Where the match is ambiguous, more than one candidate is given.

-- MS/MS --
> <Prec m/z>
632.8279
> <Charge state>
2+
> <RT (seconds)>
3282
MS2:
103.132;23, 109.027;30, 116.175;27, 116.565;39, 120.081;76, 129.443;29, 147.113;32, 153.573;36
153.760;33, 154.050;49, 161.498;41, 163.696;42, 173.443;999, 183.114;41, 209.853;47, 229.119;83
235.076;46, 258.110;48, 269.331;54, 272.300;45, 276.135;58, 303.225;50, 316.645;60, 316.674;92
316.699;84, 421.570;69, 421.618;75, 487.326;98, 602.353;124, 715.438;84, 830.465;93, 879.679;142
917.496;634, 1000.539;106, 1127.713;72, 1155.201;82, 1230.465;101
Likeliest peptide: ISM[+15.9949]SDIDLNLK
Est. probability: 0.99
Modified residues: oxidation on M3 | Calculated monoisotopic mass: 1263.6381 Da | Precursor error: +2.5 ppm | Matched intensity: 32% | Protein: Neuroblast differentiation-associated protein AHNAK (AHNAK, Q09666) | Location: 4519-4529 | Protein's organism: Homo sapiens
Annotation: 147.113: y1, 183.114: b2-H2O, 487.326: y4, 602.353: y5, 715.438: y6, 830.465: y7, 917.496: y8, 1000.539: y9-CH4SO

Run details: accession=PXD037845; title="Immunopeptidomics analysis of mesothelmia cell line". The sample material stems from Homo sapiens. The peptides were analyzed without enzymatic digestion. Tandem mass spectra were obtained on Orbitrap Fusion.